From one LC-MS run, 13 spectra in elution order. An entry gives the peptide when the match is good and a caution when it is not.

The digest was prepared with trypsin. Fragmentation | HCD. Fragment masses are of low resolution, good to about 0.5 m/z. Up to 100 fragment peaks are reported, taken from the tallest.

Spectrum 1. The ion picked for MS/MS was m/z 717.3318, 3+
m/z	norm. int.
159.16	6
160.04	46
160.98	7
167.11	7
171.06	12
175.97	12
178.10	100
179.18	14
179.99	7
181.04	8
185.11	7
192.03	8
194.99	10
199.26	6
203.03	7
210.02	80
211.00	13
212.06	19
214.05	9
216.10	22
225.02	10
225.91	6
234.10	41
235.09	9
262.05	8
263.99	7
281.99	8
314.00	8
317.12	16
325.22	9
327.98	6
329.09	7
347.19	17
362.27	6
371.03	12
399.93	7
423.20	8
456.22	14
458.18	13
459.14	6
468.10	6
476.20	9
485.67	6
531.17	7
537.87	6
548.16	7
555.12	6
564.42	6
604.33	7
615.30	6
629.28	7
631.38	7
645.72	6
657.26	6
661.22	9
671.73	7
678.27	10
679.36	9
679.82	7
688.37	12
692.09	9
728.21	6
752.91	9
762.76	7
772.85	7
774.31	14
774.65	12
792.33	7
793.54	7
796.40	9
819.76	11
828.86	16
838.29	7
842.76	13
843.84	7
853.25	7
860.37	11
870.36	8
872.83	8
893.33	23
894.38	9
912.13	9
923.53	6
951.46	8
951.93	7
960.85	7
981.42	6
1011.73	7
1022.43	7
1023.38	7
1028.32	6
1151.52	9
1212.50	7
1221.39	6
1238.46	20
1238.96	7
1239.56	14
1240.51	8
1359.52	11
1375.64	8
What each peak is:
* 234.10 = y2 +SK
* 347.19 = y3 +L
* 476.20 = y4 +E
* 678.27 = y6 +SD
* 792.33 = y7 +N
* 893.33 = y8 +T
* 1022.43 = y9 +E
* 1151.52 = y10 +E
* 1238.46 = y11 +S
* 1375.64 = y12 +H
* 688.37 = y12^2
* 796.40 = y14^2 +TD
* 960.85 = y17^2 +SQ[Deamidated]L
* 317.12 = b3 +KTS
* 159.16 = b3^2
* 629.28 = b11^2
* 216.10 = y2-18
* 458.18 = y4-18
* 661.22 = y6-17
* 774.31 = y7-18
* 212.06 = b2-18
* 981.42 = b9-18
* 828.86 = b15-18^2
Best hit: KTSQ[Deamidated]LTDHSEETNSDELSK
Confidence: 55%
Runners-up: KTSQLTDHSEETNSDELSK selected as M+1 (35%)
Either deamidation, or the instrument picked a heavier isotope.

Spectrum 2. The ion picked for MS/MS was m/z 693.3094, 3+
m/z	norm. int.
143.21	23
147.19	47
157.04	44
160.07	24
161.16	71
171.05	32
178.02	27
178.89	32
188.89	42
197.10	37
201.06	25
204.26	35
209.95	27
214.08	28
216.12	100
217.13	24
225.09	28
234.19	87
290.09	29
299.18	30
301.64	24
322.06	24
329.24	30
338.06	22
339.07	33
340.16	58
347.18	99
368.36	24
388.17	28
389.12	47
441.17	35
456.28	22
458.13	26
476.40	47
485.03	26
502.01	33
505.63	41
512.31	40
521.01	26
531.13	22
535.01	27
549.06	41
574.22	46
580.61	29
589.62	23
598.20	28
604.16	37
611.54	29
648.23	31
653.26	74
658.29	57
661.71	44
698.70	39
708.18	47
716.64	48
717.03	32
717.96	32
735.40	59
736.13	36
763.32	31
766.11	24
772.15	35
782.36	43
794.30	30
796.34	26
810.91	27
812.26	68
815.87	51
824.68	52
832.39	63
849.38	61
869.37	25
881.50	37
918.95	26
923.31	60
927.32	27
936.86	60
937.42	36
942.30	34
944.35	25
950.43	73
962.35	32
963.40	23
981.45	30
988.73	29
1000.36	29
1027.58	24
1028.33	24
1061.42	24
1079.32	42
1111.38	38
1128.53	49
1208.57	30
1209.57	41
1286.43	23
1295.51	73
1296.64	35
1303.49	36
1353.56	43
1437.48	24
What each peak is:
* 147.19 = y1 +K
* 234.19 = y2 +S
* 347.18 = y3 +L
* 476.40 = y4 +E
* 735.40 = y6 +SD[Carbamidomethyl]
* 368.36 = y6^2
* 849.38 = y7 +N
* 950.43 = y8 +T
* 1208.57 = y10 +EE
* 1295.51 = y11 +S
* 717.03 = y12^2 +H
* 881.50 = y15^2 +LTD
* 1128.53 = b10
* 923.31 = b16^2
* 161.16 = a2
* 648.23 = y5 or y11^2
* 1296.64 = y11 13C
Best hit: TSQLTDHSEETNSD[Carbamidomethyl]ELSK
Confidence: 70%
Runners-up: TSQLTDHSEETNSDE[Carbamidomethyl]LSK (5%)
The fragments leave the site open.

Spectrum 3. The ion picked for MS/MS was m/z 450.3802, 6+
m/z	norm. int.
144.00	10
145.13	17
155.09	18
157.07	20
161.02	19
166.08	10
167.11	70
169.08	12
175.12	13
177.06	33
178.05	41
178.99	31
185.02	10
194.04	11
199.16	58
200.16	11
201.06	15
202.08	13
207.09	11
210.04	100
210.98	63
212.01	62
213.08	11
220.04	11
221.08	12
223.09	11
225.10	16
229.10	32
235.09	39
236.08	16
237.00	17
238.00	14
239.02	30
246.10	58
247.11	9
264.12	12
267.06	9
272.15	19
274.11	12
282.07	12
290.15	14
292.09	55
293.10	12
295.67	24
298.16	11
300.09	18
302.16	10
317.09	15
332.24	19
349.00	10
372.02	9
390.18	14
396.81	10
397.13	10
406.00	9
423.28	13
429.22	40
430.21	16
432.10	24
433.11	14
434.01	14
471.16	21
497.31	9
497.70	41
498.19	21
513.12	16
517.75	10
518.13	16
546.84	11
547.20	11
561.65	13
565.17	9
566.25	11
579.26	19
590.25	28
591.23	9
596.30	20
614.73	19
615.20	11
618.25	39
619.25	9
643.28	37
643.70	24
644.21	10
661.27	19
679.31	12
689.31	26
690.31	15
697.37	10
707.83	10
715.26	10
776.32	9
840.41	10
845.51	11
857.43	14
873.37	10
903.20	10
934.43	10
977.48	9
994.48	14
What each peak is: none
Best hit: unassigned

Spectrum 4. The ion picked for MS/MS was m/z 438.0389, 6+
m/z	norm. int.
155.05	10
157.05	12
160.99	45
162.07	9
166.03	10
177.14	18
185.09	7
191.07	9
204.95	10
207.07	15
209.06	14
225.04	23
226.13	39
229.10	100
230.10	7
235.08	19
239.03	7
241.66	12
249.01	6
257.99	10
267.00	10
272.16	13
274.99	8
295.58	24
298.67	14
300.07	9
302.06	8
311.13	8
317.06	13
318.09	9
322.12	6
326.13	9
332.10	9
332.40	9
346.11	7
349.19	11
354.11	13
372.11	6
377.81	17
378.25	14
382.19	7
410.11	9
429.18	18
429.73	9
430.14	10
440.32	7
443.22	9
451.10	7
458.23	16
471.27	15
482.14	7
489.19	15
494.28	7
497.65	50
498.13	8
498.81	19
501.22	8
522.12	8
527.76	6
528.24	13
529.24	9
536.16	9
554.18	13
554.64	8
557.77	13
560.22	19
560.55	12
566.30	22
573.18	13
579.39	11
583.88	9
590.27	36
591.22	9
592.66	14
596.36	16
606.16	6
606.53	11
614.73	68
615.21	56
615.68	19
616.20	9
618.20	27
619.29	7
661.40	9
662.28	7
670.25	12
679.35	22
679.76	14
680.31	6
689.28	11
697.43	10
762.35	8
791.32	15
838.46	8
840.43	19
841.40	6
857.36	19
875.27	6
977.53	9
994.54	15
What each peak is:
* 272.16 = y2 +PR
* 596.36 = y5 +PAR
* 697.43 = y6 +T
* 857.36 = y7 +C[Carbamidomethyl]
* 994.54 = y8 +H
* 497.65 = y8^2
* 614.73 = y10^2 +PH
* 791.32 = y13^2 +SHE
* 573.18 = b4
* 670.25 = b5 +P
* 239.03 = b2-18
* 229.10 = a2
* 679.35 = y11^2 or y6-18
* 977.53 = y17^2 or y8-17
Best hit: C[Pyro-carbamidomethyl]IC[Carbamidomethyl]RPGFAPSHEPHHC[Carbamidomethyl]TPARPR
Confidence: 70%
Runners-up: none

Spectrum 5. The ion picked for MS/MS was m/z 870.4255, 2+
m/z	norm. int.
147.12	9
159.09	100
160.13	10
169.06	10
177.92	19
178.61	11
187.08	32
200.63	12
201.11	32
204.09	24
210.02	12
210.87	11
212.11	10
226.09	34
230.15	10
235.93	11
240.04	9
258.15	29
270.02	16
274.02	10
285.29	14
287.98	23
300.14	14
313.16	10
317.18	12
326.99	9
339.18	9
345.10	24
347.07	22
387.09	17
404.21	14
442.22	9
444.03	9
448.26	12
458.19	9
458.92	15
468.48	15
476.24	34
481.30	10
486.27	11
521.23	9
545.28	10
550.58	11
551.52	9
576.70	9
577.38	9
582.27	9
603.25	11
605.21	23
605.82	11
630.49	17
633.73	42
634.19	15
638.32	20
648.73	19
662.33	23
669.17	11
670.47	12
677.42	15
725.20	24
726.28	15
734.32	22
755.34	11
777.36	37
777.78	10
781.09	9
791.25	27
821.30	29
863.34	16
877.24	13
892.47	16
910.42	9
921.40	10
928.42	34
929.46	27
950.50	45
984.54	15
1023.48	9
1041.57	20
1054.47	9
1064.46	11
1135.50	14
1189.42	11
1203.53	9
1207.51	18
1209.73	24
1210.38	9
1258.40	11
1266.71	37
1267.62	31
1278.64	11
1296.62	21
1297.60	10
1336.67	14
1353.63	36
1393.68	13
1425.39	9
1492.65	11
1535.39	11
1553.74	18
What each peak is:
* 147.12 = y1 +K
* 347.07 = y3 +SL
* 476.24 = y4 +E
* 605.21 = y5 +E
* 734.32 = y6 +E
* 928.42 = y7 +H[Carbamidomethyl]
* 1041.57 = y8 +L
* 521.23 = y8^2
* 1266.71 = y10 +PQ
* 633.73 = y10^2
* 1353.63 = y11 +S
* 677.42 = y11^2
* 1553.74 = y13 +AE
* 777.36 = y13^2
* 187.08 = b2 +SV
* 258.15 = b3 +A
* 387.09 = b4 +E
* 1135.50 = b10
* 1393.68 = b12 +EE
* 458.19 = y4-18
* 910.42 = y7-18
* 1023.48 = y8-18
* 169.06 = b2-18
* 240.04 = b3-18
* 159.09 = a2
* 230.15 = a3
* 1267.62 = y10 13C
Best hit: SVAESPQLH[Carbamidomethyl]EEESLK
Confidence: 55%
Runners-up: SVAESPQLHE[Carbamidomethyl]EESLK (15%); SVAESPQLHEE[Carbamidomethyl]ESLK (5%)
The fragments leave the site open.

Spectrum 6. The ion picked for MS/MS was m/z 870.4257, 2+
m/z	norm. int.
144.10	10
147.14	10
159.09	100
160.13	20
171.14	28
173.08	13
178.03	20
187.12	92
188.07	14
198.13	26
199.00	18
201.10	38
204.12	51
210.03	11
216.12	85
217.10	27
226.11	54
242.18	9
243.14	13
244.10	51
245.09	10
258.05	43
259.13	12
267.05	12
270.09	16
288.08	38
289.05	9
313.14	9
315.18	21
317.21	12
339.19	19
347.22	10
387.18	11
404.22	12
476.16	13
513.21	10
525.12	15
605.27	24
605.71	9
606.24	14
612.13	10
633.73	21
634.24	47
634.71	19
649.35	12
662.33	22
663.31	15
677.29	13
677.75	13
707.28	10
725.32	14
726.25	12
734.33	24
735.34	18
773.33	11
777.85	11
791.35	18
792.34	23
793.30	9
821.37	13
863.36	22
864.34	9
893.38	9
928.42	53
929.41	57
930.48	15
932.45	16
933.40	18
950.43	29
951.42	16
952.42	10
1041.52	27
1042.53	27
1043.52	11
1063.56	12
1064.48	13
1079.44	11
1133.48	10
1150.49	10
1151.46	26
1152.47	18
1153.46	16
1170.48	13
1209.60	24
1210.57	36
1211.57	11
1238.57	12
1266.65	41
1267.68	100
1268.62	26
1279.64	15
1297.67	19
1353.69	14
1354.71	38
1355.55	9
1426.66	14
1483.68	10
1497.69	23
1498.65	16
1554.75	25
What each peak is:
* 147.14 = y1 +K
* 347.22 = y3 +SL
* 476.16 = y4 +E
* 662.33 = y5 +E[Carbamidomethyl]
* 791.35 = y6 +E
* 928.42 = y7 +H
* 1041.52 = y8 +L
* 1266.65 = y10 +PQ
* 634.24 = y10^2
* 1353.69 = y11 +S
* 677.29 = y11^2
* 187.12 = b2 +SV
* 258.05 = b3 +A
* 387.18 = b4 +E
* 242.18 = y2-18
* 243.14 = y2-17
* 773.33 = y6-18
* 932.45 = b9-17
* 159.09 = a2
Best hit: SVAESPQLHEE[Carbamidomethyl]ESLK
Confidence: 30%
Runners-up: SVAESPQLHE[Carbamidomethyl]EESLK (25%); SVAESPQLH[Carbamidomethyl]EEESLK (15%)
The fragments leave the site open.

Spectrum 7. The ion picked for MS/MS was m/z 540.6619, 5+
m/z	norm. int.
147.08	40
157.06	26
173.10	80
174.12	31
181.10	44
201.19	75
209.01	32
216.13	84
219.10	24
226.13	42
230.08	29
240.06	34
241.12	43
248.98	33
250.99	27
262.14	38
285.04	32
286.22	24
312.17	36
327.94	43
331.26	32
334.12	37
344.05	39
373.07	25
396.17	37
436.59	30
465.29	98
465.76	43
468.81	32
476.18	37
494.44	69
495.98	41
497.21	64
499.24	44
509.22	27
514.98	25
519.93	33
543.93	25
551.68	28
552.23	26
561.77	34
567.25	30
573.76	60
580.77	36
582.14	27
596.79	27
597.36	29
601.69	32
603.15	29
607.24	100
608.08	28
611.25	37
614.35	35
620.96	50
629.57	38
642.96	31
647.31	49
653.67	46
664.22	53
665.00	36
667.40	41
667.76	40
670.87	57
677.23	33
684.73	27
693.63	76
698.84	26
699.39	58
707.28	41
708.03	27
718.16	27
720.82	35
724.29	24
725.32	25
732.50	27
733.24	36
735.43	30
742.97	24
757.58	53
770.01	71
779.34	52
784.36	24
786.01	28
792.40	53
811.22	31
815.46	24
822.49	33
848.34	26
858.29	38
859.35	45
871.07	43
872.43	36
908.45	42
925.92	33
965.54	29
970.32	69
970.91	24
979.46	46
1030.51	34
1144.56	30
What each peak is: none
Best hit: unidentified

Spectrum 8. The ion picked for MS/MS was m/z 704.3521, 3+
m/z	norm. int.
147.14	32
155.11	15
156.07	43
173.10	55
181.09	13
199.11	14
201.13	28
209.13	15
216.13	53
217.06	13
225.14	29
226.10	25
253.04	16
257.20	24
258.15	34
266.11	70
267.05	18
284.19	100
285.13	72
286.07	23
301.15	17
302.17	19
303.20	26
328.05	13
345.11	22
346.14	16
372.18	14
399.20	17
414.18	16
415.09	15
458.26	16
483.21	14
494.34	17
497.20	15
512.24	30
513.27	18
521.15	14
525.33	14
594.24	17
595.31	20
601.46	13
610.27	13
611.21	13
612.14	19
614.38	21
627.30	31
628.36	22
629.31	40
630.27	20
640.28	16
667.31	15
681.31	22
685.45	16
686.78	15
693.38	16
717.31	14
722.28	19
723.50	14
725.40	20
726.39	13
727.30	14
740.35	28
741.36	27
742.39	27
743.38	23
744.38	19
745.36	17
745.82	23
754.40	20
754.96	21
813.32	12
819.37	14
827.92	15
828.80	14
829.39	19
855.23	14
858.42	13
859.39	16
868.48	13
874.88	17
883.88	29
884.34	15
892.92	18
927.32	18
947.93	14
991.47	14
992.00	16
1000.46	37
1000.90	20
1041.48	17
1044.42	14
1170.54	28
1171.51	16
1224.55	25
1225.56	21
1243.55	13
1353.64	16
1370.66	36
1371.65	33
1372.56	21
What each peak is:
* 147.14 = y1 +K
* 284.19 = y2 +H
* 399.20 = y3 +D
* 512.24 = y4 +L
* 627.30 = y5 +D
* 740.35 = y6 +L
* 868.48 = y7 +K
* 685.45 = y11^2
* 201.13 = b2 +LS
* 458.26 = b4 +QE
* 742.39 = b6 +FH
* 829.39 = b7 +S
* 1243.55 = b10 +LED[Carbamidomethyl]
* 266.11 = y2-18
* 1353.64 = b11-18
* 173.10 = a2
* 301.15 = a3
* 610.27 = y5-17 or b15^3
Best hit: LSQEFHSLED[Carbamidomethyl]KLDLDHK
Confidence: 40%
Runners-up: LSQEFHSLE[Carbamidomethyl]DKLDLDHK (25%); [Carbamidomethyl]-LSQEFHSLEDKLDLDHK (5%)
The fragments leave the site open.

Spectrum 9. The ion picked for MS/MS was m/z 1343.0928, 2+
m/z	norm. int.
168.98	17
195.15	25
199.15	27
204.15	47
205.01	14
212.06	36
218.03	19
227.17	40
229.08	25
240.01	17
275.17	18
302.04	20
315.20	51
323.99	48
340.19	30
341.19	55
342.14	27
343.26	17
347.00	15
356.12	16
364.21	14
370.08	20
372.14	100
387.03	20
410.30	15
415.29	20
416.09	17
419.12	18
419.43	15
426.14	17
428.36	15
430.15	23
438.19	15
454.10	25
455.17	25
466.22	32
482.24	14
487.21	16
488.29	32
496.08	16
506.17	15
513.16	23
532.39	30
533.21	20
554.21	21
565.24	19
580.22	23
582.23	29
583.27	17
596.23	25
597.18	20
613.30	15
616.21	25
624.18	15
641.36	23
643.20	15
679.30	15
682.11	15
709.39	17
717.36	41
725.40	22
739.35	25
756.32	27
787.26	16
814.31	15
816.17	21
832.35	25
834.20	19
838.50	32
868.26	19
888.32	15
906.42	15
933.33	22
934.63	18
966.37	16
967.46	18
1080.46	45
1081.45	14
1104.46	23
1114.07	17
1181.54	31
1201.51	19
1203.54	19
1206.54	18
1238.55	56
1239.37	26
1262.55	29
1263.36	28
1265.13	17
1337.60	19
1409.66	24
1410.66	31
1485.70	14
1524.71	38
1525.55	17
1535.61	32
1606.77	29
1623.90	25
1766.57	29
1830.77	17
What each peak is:
* 218.03 = y2 +AK
* 315.20 = y3 +P
* 487.21 = y4 +D[Carbamidomethyl]
* 616.21 = y5 +E
* 717.36 = y6 +T
* 832.35 = y7 +D
* 933.33 = y8 +T
* 1080.46 = y9 +F
* 1181.54 = y10 +T
* 1238.55 = y11 +G
* 1337.60 = y12 +V
* 1830.77 = y16
* 227.17 = b2 +LL
* 341.19 = b3 +N
* 455.17 = b4 +N
* 641.36 = b5 +W
* 756.32 = b6 +D
* 1201.51 = b10
* 814.31 = y7-18
* 438.19 = b4-17
* 739.35 = b6-17
* 838.50 = b7-17
* 199.15 = a2
* 613.30 = a5
* 1081.45 = y9 13C
* 1239.37 = y11 13C
Best hit: LLNNWDVC[Carbamidomethyl]ADM[Oxidation]VGTFTDTED[Carbamidomethyl]PAK
Confidence: 30%
Runners-up: LLNNWDVC[Carbamidomethyl]ADM[Oxidation]VGTFTDTE[Carbamidomethyl]DPAK (25%); LLNNWDVC[Carbamidomethyl]ADM[Oxidation]VGTFTDTEDPAK[Carbamidomethyl] (15%)
The fragments leave the site open.

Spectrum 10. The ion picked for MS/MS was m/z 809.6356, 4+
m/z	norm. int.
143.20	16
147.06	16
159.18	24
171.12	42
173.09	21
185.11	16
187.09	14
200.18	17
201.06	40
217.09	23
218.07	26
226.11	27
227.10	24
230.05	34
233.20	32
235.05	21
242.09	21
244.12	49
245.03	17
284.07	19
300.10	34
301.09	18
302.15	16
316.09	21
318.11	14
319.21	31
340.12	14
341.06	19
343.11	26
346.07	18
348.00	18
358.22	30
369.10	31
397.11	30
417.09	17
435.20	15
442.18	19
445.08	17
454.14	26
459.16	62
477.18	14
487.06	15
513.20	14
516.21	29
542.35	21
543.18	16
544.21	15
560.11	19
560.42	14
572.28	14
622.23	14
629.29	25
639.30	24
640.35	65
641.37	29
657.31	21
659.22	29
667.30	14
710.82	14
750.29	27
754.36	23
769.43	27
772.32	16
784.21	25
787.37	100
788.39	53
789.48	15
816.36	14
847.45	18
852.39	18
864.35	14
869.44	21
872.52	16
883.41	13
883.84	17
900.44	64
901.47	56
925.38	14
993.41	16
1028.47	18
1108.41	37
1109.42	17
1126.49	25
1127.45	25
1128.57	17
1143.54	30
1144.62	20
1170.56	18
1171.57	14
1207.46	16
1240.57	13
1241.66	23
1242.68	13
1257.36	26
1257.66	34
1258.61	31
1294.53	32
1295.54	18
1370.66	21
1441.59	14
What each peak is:
* 147.06 = y1 +K
* 218.07 = y2 +A
* 319.21 = y3 +T
* 477.18 = y5 +SA
* 883.84 = y16^2
* 244.12 = b2 +KD
* 171.12 = b3^2 +P
* 640.35 = b6 +EGL
* 787.37 = b7 +F
* 900.44 = b8 +L
* 1028.47 = b9 +Q
* 1143.54 = b10 +D
* 572.28 = b10^2
* 1257.66 = b11 +N
* 629.29 = b11^2
* 1370.66 = b12 +I
* 200.18 = y2-18
* 226.11 = b2-18
* 769.43 = b7-18
* 883.41 = b8-17
* 1126.49 = b10-17
* 1240.57 = b11-17
* 872.52 = a8
* 641.37 = b6 13C
* 788.39 = b7 13C
* 1144.62 = b10 13C
* 1258.61 = b11 13C
Best hit: KDPEGLFLQDNIVAEFSVDENGH[Carbamidomethyl]M[Oxidation]SATAK
Confidence: 45%
Runners-up: KDPEGLFLQDNIVAEFSVDE[Carbamidomethyl]NGHM[Oxidation]SATAK (15%); KDPEGLFLQDNIVAEFSVD[Carbamidomethyl]ENGHM[Oxidation]SATAK (10%)
The fragments leave the site open.

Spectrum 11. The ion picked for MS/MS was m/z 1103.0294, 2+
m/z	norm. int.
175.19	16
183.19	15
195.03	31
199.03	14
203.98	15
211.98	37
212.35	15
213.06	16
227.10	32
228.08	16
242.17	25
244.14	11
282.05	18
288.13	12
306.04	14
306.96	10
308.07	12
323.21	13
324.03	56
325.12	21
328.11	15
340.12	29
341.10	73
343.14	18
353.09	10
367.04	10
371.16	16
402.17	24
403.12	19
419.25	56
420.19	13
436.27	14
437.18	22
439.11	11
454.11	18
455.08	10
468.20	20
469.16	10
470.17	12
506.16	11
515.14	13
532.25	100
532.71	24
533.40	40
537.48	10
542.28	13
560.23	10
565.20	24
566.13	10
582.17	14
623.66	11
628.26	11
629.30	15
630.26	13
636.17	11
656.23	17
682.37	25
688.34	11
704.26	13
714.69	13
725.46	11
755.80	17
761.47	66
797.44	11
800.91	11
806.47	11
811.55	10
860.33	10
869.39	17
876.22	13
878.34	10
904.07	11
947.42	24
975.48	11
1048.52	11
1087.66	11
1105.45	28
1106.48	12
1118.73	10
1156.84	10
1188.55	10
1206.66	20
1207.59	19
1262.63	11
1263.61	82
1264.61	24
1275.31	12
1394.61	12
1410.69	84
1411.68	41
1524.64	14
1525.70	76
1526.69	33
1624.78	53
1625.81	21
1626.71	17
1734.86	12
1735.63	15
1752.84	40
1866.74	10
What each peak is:
* 175.19 = y1 +R
* 419.25 = y3 +PF
* 532.25 = y4 +I
* 704.26 = y6 +GD
* 761.47 = y7 +G
* 1262.63 = y13
* 1524.64 = y15 +DF
* 211.98 = b2 +NP
* 341.10 = b3 +E
* 454.11 = b4 +L
* 582.17 = b5 +Q
* 402.17 = y3-17
* 629.30 = y5-18
* 1188.55 = y12-17
* 1734.86 = y17-17
* 195.03 = b2-17
* 323.21 = b3-18
* 324.03 = b3-17
* 436.27 = b4-18
* 437.18 = b4-17
* 565.20 = b5-17
* 1866.74 = b19-17
* 420.19 = y3 13C
* 566.13 = b5-17 13C
Best hit: NPELQVDFGTGTGQGGDIPFR
Confidence: 85%
Runners-up: none
PTMs: none
Precursor mass error: -2.5 ppm
Matched intensity: 32%

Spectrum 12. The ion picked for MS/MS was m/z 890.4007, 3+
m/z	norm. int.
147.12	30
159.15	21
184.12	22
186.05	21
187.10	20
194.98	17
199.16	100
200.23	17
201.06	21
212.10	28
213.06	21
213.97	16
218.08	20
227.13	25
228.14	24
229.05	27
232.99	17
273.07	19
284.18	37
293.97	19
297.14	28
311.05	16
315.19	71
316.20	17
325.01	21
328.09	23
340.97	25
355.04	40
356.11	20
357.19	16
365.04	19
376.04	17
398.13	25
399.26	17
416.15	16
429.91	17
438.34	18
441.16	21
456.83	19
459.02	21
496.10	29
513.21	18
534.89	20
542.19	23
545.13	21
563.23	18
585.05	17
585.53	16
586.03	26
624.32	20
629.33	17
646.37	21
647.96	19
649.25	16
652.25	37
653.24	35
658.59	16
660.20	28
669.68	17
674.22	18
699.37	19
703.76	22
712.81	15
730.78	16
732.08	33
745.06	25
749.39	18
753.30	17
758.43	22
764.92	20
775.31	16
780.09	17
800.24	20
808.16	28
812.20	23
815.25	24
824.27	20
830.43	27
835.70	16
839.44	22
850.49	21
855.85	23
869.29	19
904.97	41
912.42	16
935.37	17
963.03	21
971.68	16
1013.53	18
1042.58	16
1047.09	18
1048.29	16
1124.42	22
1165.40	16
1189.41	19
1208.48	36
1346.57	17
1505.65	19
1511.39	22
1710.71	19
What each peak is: none
Best hit: no confident match

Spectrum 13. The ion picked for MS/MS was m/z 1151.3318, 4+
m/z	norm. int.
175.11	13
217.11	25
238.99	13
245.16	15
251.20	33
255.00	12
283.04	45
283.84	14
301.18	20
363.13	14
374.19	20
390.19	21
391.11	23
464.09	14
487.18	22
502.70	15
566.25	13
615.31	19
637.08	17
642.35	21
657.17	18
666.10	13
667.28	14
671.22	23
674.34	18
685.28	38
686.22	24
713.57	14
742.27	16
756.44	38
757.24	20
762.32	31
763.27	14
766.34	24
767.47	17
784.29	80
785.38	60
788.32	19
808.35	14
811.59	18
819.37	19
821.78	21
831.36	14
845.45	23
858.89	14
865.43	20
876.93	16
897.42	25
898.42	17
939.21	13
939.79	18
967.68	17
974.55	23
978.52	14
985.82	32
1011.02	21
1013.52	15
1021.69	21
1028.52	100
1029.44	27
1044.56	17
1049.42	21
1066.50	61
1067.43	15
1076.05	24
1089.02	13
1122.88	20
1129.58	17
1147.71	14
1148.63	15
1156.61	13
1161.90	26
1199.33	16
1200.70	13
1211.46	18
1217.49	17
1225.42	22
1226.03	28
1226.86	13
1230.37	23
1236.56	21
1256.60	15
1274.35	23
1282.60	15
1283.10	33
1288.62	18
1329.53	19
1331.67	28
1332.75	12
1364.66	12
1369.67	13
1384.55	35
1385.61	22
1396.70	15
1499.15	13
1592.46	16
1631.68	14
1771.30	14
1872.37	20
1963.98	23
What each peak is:
* 175.11 = y1 +R
* 1028.52 = y8
* 1156.61 = y9 +K
* 1384.55 = y11 +NN
* 865.43 = y14^2 +VFV
* 1011.02 = y16^2 +YQ
* 1226.03 = y19^2 +ENE[Carbamidomethyl]
* 1331.67 = y21^2 +VL
* 251.20 = b2 +LH
* 685.28 = b6
* 784.29 = b7 +V
* 1066.50 = b10 +PGQ
* 667.28 = b6-18
* 766.34 = b7-18
* 1963.98 = b33-18^2
* 756.44 = a7
* 1049.42 = b10-17 or y25-18^3
* 1283.10 = b22-18^2 or b22-17^2
* 1029.44 = y8 13C
* 1067.43 = b10 13C
* 1385.61 = y11 13C
Best hit: LHTDAFVPGQPFELQFLVLENE[Carbamidomethyl]YQVFVNNKPIC[Carbamidomethyl]QFAHR
Confidence: 20%
Runners-up: LHTDAFVPGQPFELQFLVLE[Carbamidomethyl]NEYQVFVNNKPIC[Carbamidomethyl]QFAHR (20%)
The fragments leave the site open.